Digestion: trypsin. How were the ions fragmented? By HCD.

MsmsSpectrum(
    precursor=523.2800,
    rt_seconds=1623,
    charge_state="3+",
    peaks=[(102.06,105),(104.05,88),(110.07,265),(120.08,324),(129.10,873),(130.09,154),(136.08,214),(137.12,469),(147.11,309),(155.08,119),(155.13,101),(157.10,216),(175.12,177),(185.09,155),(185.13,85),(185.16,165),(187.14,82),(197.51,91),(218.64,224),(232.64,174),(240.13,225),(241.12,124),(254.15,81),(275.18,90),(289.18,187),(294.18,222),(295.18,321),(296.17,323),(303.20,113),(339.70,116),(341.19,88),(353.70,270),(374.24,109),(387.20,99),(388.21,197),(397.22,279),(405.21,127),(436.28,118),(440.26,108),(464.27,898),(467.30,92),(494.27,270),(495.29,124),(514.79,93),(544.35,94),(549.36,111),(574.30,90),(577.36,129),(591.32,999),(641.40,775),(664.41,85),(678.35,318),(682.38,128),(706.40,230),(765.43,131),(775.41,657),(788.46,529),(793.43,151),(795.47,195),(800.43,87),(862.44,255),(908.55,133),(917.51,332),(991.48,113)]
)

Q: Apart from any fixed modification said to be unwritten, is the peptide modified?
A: No.

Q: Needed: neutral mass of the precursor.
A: It comes to 1566.818 Da, via (m/z − 1.00728) × 3.

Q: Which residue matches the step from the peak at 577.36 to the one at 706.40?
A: That is a gap of 129.04, so it matches glutamate (E) (residue mass 129.04).

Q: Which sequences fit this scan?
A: GRLHLESPSPGVYR, 0.99

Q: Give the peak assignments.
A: {"E immonium": 102.06, "H immonium": 110.07, "int(GV-CO)": 129.10, "Y immonium": 136.08, "int(PG)": 155.08, "int(GV)": 157.10, "y1": 175.12, "int(SP)": 185.09, "b4++": 232.64, "int(PGV)": 254.15, "b5++": 289.18, "y5++": 296.17, "b6++": 353.70, "y7++": 388.21, "b7++": 397.22, "a4": 436.28, "b4": 464.27, "y4": 494.27, "a5": 549.36, "y5-NH3": 574.30, "b5": 577.36, "y5": 591.32, "y6": 678.35, "b6": 706.40, "a7": 765.43, "y7": 775.41, "b7": 793.43, "y8": 862.44, "y9": 991.48}

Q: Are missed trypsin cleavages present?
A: missed=1; after R2.

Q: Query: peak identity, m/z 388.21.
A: The peak at m/z 388.21 comes from y7++, that is, the last 7 residues (PSPGVYR), charge 2+.